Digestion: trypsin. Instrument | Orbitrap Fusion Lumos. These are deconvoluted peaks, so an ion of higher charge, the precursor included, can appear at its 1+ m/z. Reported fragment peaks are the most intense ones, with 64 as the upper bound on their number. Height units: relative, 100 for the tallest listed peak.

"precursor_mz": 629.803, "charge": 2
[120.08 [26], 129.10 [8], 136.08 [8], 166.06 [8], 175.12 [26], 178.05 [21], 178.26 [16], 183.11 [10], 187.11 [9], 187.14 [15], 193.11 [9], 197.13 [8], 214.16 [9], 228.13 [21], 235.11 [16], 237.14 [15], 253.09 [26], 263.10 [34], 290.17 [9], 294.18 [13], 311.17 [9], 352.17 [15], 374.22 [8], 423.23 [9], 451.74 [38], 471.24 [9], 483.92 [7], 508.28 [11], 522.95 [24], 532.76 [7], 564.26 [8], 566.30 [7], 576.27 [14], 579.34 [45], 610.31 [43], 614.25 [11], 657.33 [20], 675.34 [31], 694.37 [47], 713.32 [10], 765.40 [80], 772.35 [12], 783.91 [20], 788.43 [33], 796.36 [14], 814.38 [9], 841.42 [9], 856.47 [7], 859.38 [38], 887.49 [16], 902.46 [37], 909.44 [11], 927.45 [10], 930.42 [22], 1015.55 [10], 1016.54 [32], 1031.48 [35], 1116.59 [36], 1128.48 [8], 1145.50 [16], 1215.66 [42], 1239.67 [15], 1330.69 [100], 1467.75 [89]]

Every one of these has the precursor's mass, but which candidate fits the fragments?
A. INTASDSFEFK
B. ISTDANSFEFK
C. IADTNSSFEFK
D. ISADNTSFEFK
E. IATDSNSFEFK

Result: A, INTASDSFEFK. Matched b and y ion counts: 8 for A, 4 for B, 4 for C, 4 for D and 4 for E.

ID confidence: 0.99
Fragment assignments: 294.18: y2, 657.33: y5, 772.35: y6, 859.38: y7, 930.42: y8, 1031.48: y9, 1145.50: y10, 228.13: b2, 129.10: y1-H2O, 1128.48: y10-NH3, 564.26: y10-H2O^2, 311.17: b3-H2O, 120.08: Imm-F